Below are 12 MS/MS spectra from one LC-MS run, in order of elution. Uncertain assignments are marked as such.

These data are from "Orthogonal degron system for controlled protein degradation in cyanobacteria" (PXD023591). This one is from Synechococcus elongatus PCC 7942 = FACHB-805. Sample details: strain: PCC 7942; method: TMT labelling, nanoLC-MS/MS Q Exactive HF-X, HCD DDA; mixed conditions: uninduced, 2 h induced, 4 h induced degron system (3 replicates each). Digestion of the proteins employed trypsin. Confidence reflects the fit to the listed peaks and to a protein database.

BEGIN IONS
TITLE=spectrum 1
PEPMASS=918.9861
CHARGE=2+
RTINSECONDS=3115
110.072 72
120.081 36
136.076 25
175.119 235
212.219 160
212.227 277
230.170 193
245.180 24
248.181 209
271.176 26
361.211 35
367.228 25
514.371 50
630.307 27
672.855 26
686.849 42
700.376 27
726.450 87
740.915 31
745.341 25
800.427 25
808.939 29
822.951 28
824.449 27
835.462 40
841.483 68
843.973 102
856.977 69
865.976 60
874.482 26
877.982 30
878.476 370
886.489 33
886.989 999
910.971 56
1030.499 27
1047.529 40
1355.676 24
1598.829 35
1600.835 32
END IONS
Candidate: (+229.16)-MAAC(+57.02)LRDM(+15.99)EIILR
Match probability: 90%
Fragment matches: 175.119 = y1 | 514.371 = y4 | 361.211 = b1 | 1047.529 = b7 | 271.176 = y2-17 | 726.450 = y6-64 | 841.483 = y7-64 | 1030.499 = b7-17 | 886.989 = precursor-64(2+) | 230.170 = intact tag

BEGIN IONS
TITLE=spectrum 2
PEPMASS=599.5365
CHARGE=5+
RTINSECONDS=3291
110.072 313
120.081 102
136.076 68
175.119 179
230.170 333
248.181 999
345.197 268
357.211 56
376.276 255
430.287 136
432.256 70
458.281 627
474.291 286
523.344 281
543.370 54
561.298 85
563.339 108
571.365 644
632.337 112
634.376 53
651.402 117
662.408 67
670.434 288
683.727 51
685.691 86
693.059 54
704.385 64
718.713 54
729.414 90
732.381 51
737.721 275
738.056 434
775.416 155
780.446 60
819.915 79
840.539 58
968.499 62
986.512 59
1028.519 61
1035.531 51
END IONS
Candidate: (+229.16)-DIIVLGVSTDDSSSHEQFK(+229.16)TK(+229.16)
Match probability: 90%
Fragment matches: 376.276 = y1 | 685.691 = y14(3+) | 718.713 = y15(3+) | 737.721 = y16(3+) | 775.416 = y17(3+) | 345.197 = b1 | 458.281 = b2 | 571.365 = b3 | 670.434 = b4 | 840.539 = b6 | 430.287 = a2 | 543.370 = a3 | 357.211 = int. LGVS | 110.072 = H immonium | 120.081 = F immonium | 230.170 = intact tag | 738.056 = y16(3+)+i

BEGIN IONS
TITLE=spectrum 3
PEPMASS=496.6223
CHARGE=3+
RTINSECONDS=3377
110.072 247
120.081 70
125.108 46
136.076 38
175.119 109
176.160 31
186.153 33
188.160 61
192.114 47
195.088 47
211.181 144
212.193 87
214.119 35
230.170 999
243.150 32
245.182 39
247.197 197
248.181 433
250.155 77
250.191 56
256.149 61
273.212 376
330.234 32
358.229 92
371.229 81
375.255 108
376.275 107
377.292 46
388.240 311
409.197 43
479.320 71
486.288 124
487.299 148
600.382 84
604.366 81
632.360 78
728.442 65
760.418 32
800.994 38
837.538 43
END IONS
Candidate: (+229.16)-TGPFQQIVNVR
Match probability: 99%
Fragment matches: 175.119 = y1 | 487.299 = y4 | 600.382 = y5 | 728.442 = y6 | 388.240 = b2 | 632.360 = b4 | 760.418 = b5 | 604.366 = a4 | 120.081 = F immonium | 230.170 = intact tag

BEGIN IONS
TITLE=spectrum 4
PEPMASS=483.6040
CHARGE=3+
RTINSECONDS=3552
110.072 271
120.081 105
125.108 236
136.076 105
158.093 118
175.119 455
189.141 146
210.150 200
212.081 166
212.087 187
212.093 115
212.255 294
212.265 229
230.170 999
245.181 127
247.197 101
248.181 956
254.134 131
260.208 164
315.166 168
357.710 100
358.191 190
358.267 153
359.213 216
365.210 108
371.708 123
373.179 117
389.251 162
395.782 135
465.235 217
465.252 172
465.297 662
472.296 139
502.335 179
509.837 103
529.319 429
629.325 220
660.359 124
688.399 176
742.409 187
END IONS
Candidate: (+229.16)-M(+15.99)VNQQTLTLR
Match probability: 90%
Fragment matches: 175.119 = y1 | 389.251 = y3 | 502.335 = y4 | 158.093 = y1-17 | 357.710 = y6-17(2+) | 230.170 = intact tag

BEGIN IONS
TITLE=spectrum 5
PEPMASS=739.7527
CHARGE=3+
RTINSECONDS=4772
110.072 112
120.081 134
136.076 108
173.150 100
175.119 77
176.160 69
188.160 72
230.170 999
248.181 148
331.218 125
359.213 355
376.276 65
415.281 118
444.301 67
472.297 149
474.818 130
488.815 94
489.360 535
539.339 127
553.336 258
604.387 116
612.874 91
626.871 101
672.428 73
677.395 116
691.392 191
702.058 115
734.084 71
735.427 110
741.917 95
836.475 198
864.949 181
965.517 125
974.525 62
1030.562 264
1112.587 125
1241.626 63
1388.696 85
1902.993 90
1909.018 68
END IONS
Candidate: (+229.16)-EIK(+229.16)FEFETMDK(+229.16)L
Match probability: 99%
Fragment matches: 489.360 = y2 | 604.387 = y3 | 735.427 = y4 | 836.475 = y5 | 965.517 = y6 | 1112.587 = y7 | 1241.626 = y8 | 1388.696 = y9 | 359.213 = b1 | 472.297 = b2 | 415.281 = b3(2+) | 488.815 = b4(2+) | 553.336 = b5(2+) | 626.871 = b6(2+) | 691.392 = b7(2+) | 741.917 = b8(2+) | 864.949 = b10(2+) | 331.218 = a1 | 444.301 = a2 | 734.084 = precursor-17(3+) | 120.081 = F immonium | 230.170 = intact tag

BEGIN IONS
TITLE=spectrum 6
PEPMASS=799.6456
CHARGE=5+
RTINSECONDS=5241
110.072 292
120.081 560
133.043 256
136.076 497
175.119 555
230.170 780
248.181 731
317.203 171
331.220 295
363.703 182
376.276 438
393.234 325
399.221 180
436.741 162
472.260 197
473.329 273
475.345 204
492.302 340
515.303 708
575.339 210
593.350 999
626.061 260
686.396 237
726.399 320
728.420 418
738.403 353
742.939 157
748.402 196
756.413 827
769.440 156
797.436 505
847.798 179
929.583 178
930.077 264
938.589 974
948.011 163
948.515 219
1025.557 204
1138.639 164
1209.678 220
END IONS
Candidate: (+229.16)-SPTPGGAC(+57.02)TSLNFSLDANVPGALVK(+229.16)PLQILADRR
Match probability: 60%
Fragment matches: 175.119 = y1 | 331.220 = y2 | 938.589 = y15(2+) | 626.061 = y15(3+) | 317.203 = b1 | 515.303 = b3 | 726.399 = b6 | 797.436 = b7 | 929.583 = y15-18(2+) | 930.077 = y15-17(2+) | 769.440 = a7 | 120.081 = F immonium | 133.043 = C(cam) immonium | 230.170 = intact tag

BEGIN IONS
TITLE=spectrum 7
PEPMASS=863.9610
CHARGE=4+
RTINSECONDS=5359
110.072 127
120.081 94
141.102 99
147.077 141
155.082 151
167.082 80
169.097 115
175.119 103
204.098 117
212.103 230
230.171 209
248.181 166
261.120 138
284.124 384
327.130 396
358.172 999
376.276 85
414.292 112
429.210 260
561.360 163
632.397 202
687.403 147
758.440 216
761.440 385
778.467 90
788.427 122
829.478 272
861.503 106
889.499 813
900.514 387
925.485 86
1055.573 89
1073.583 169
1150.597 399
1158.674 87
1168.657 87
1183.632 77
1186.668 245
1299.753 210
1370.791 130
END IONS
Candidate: (+229.16)-TWLGAAAPADLSSVGLGM(+15.99)VFLPQHGAEATIAR
Match probability: 90%
Fragment matches: 175.119 = y1 | 788.427 = y8 | 925.485 = y9 | 1150.597 = y11 | 687.403 = b4 | 758.440 = b5 | 829.478 = b6 | 900.514 = b7 | 1183.632 = b10 | 284.124 = int. PAD | 110.072 = H immonium | 120.081 = F immonium | 230.171 = intact tag

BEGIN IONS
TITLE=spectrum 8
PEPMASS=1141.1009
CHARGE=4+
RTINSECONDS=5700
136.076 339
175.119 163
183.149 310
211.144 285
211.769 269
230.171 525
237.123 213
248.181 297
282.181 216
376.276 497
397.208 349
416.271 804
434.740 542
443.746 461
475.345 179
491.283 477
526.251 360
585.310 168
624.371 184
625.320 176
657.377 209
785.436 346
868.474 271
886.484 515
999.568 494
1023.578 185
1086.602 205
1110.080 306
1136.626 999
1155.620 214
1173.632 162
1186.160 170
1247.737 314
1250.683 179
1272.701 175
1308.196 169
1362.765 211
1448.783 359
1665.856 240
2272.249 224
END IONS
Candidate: (+229.16)-SVPGSQTISSVTYEPLADEVPEGATILLDDGRVEMTVVK(+229.16)
Match probability: 90%
Fragment matches: 376.276 = y1 | 475.345 = y2 | 1247.737 = y9 | 624.371 = y9(2+) | 1362.765 = y10 | 1023.578 = y17(2+) | 2272.249 = y19 | 1136.626 = y19(2+) | 1186.160 = y20(2+) | 1250.683 = y21(2+) | 1308.196 = y22(2+) | 1448.783 = y25(2+) | 416.271 = b2 | 657.377 = b5 | 785.436 = b6 | 886.484 = b7 | 999.568 = b8 | 1086.602 = b9 | 1173.632 = b10 | 1272.701 = b11 | 1665.856 = b14 | 868.474 = b7-18 | 1155.620 = b10-18 | 183.149 = int. PL-28 | 211.144 = int. PL | 282.181 = int. PLA | 397.208 = int. PLAD | 526.251 = int. PLADE | 625.320 = int. PLADEV | 136.076 = Y immonium | 230.171 = intact tag

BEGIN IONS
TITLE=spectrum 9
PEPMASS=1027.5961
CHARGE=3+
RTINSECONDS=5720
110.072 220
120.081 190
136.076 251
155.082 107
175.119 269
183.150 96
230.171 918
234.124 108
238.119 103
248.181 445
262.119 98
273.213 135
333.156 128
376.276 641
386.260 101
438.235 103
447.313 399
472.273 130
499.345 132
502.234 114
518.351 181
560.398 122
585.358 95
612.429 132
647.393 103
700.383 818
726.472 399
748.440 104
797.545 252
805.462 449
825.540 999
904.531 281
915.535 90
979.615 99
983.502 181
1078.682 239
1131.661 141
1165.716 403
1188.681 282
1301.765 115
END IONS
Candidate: (+229.16)-GVLLGGVPGVSPGTVM(+15.99)ILGGGIVGTEAAK(+229.16)
Match probability: 98%
Fragment matches: 376.276 = y1 | 447.313 = y2 | 518.351 = y3 | 647.393 = y4 | 748.440 = y5 | 805.462 = y6 | 904.531 = y7 | 1131.661 = y10 | 1188.681 = y11 | 1301.765 = y12 | 386.260 = b2 | 499.345 = b3 | 612.429 = b4 | 726.472 = b6 | 825.540 = b7 | 979.615 = b9 | 1078.682 = b10 | 1165.716 = b11 | 797.545 = a7 | 155.082 = int. PG | 438.235 = int. PGVSP | 502.234 = int. PGTVM(+15.99) | 230.171 = intact tag

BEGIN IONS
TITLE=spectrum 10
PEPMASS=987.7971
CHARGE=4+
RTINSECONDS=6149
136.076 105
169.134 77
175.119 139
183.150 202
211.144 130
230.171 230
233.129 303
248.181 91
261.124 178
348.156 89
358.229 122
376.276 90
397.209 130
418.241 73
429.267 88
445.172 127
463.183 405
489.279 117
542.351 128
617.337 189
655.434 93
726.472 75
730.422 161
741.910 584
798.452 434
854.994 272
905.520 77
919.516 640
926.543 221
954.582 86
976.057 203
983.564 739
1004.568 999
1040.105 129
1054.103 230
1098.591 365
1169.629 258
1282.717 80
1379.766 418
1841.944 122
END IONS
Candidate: (+229.16)-QALLALDREGADLIELGVPYSDPLADGPVIQAAATR
Match probability: 90%
Fragment matches: 175.119 = y1 | 418.241 = y4 | 489.279 = y5 | 617.337 = y6 | 730.422 = y7 | 926.543 = y9 | 983.564 = y10 | 1098.591 = y11 | 1169.629 = y12 | 1282.717 = y13 | 1379.766 = y14 | 1841.944 = y18 | 358.229 = b1 | 429.267 = b2 | 542.351 = b3 | 655.434 = b4 | 726.472 = b5 | 954.582 = b7 | 741.910 = b12(2+) | 798.452 = b13(2+) | 854.994 = b14(2+) | 919.516 = b15(2+) | 976.057 = b16(2+) | 1004.568 = b17(2+) | 1054.103 = b18(2+) | 183.150 = int. PL-28 | 211.144 = int. PL | 233.129 = int. PY-28 | 261.124 = int. PY | 348.156 = int. PYS | 397.209 = int. DPLA | 463.183 = int. PYSD | 136.076 = Y immonium | 230.171 = intact tag

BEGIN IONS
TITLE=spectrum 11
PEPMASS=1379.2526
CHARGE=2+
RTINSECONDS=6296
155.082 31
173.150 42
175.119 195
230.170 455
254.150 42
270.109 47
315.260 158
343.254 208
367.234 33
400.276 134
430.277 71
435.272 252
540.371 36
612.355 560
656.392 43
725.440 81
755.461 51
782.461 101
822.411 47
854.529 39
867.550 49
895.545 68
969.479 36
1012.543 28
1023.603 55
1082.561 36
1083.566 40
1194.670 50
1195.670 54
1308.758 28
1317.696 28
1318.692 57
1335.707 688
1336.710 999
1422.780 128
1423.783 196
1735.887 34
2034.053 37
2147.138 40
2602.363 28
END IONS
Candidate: (+229.16)-LGPDIGLQGNIDPGVLFGSQDFIR
Match probability: 99%
Fragment matches: 175.119 = y1 | 435.272 = y3 | 822.411 = y7 | 969.479 = y8 | 1082.561 = y9 | 1335.707 = y12 | 343.254 = b1 | 400.276 = b2 | 612.355 = b4 | 725.440 = b5 | 782.461 = b6 | 895.545 = b7 | 1023.603 = b8 | 1194.670 = b10 | 1422.780 = b12 | 1317.696 = y12-18 | 315.260 = a1 | 867.550 = a7 | 155.082 = int. GP | 254.150 = int. PGV | 270.109 = int. GPD | 367.234 = int. PGVL | 230.170 = intact tag | 1083.566 = y9+i | 1195.670 = b10+i | 1336.710 = y12+i | 1423.783 = b12+i

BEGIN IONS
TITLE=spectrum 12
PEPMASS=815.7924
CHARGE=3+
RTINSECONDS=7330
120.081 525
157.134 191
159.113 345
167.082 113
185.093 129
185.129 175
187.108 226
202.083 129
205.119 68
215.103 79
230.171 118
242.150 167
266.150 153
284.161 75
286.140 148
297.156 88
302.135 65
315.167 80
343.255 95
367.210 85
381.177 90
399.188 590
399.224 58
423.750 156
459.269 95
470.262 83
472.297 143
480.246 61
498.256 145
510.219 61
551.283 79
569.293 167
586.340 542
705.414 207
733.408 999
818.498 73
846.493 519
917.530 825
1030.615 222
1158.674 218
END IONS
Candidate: (+229.16)-LENFLALQPSVDVALSNISVS
Match probability: 90%
Fragment matches: 205.119 = y2 | 343.255 = b1 | 472.297 = b2 | 586.340 = b3 | 733.408 = b4 | 846.493 = b5 | 917.530 = b6 | 1030.615 = b7 | 1158.674 = b8 | 187.108 = y2-18 | 705.414 = a4 | 818.498 = a5 | 157.134 = int. LA-28 | 167.082 = int. PS-18 | 185.093 = int. PS | 185.129 = int. LA | 202.083 = int. SN | 215.103 = int. VD | 242.150 = int. LQ | 266.150 = int. PSV-18 | 284.161 = int. PSV | 286.140 = int. DVA | 297.156 = int. LSN-18 | 302.135 = int. SVD | 315.167 = int. LSN | 399.188 = int. PSVD | 399.224 = int. DVAL | 498.256 = int. PSVDV | 569.293 = int. PSVDVA | 120.081 = F immonium | 230.171 = intact tag